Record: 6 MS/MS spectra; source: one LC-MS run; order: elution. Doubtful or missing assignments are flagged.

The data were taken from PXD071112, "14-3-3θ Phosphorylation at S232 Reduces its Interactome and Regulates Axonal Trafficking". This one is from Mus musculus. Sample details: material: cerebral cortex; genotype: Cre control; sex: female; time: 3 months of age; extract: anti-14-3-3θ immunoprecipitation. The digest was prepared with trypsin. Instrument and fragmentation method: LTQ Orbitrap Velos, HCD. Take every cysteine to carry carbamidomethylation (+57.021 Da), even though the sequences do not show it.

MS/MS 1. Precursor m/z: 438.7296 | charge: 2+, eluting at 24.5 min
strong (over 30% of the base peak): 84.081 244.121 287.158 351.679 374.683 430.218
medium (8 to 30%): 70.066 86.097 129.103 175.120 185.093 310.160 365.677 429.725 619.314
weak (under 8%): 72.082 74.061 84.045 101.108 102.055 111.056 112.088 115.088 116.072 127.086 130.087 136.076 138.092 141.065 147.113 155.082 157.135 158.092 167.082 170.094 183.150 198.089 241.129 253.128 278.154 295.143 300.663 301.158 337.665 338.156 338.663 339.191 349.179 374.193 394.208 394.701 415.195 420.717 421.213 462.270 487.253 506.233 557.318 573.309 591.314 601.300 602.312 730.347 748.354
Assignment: REELSSR
Conf.: 0.80
Ion assignments: 84.045: immonium E-H2O; 86.097: immonium L/I; 102.055: immonium E; 112.088: immonium R-NH3; 158.092: y1-NH3; 175.120: y1; 287.158: y5-H2O++; 349.179: y3; 351.679: b6++; 415.195: b3; 429.725: p-H2O++; 430.218: p-NH3++; 462.270: y4; 573.309: y5-H2O; 591.314: y5

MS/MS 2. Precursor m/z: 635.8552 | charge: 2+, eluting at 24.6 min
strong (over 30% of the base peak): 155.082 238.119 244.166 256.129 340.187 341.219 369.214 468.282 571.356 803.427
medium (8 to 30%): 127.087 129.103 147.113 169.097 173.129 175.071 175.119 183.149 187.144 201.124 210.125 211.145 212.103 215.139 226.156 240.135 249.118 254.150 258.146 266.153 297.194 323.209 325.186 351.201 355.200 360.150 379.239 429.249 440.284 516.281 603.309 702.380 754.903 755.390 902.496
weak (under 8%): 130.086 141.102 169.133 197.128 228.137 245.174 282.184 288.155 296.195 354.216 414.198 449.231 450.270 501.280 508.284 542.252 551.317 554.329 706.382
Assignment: SAPLVETSTPLR
Conf.: 0.50
Ion assignments: 175.119: y1; 228.137: a3; 238.119: b3-H2O; 256.129: b3; 282.184: APL internal; 341.219: a4; 351.201: b4-H2O; 369.214: b4; 440.284: a5; 450.270: b5-H2O; 468.282: b5; 803.427: y7; 902.496: y8

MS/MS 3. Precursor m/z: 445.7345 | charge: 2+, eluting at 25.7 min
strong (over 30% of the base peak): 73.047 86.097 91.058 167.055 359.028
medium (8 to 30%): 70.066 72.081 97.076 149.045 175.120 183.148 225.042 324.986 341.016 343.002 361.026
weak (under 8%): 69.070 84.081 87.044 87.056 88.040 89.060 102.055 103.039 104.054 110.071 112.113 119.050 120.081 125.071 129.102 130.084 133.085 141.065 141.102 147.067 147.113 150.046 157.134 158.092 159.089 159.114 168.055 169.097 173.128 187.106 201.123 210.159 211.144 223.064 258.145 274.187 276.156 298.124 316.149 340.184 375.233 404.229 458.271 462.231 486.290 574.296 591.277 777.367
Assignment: ISVEWEK
Conf.: 0.85
Formula: C41H63N9O13
Calculated monoisotopic mass: 889.4545 Da
Precursor error: -0.1 ppm
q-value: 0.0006
Termini: one end was not made by the enzyme
Ion assignments: 72.081: immonium V; 84.081: immonium K-NH3; 86.097: immonium L/I; 102.055: immonium E; 129.102: y1-H2O; 130.084: y1-NH3; 147.113: y1; 159.089: immonium W; 173.128: a2; 201.123: b2; 258.145: y2-H2O; 276.156: y2; 462.231: y3; 591.277: y4; 777.367: y6

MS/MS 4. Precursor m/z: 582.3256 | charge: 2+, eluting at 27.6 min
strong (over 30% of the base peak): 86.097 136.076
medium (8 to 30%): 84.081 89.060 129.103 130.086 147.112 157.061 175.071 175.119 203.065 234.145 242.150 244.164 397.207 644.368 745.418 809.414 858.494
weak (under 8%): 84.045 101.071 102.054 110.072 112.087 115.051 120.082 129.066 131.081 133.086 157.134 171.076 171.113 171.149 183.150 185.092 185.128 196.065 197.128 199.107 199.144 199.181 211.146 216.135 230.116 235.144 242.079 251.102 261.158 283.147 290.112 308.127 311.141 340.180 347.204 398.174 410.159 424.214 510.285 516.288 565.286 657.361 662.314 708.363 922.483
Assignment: QLLTQW(diox)KSK
Conf.: 0.85
Formula: C52H86N14O16
Calculated monoisotopic mass: 1162.6346 Da
Precursor error: +1.7 ppm
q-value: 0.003
Ion assignments: 84.045: immonium Q-NH3; 84.081: immonium K-NH3; 86.097: immonium L/I; 101.071: a1; 129.103: y1-H2O; 130.086: y1-NH3; 147.112: y1; 216.135: y2-H2O; 234.145: y2; 242.150: b2; 708.363: y5; 809.414: y6

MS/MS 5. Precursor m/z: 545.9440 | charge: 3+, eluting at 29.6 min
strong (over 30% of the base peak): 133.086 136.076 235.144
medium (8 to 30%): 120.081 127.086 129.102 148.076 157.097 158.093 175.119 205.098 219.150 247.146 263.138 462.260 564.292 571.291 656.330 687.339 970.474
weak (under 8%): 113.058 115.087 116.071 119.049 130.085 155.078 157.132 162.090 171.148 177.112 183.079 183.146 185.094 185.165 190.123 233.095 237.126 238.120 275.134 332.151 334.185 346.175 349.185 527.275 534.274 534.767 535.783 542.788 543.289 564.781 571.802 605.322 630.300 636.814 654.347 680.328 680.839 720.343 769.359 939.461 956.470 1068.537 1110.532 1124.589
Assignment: VYTMGPPREE(me)LSSR
Conf.: 0.40
Next best: VYTMGPPR(me)EELSSR [0.25]; VYTMGPPRE(me)ELSSR [0.05]
Ion assignments under the best match: 136.076: immonium Y; 158.093: y1-NH3; 175.119: y1; 205.098: TM-CO internal; 233.095: TM internal; 235.144: a2; 263.138: b2; 332.151: y3-NH3; 346.175: b3-H2O; 349.185: y3; 462.260: y4; 534.274: y9-NH3++; 542.788: y9++; 543.289: y9++ M+1; 571.291: y10++; 605.322: y5; 636.814: y11++; 687.339: y12++; 970.474: y8-NH3; 1124.589: y10-NH3

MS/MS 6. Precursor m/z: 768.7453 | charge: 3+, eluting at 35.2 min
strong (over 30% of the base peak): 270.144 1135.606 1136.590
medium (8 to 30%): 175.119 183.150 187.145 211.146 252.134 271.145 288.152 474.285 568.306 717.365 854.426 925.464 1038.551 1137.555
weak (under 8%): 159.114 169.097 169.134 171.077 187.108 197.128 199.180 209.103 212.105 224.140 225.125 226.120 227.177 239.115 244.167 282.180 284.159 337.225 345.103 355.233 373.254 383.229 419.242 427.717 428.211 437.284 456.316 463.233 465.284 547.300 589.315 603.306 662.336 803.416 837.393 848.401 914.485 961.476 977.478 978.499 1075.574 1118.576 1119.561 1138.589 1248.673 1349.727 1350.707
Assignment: none found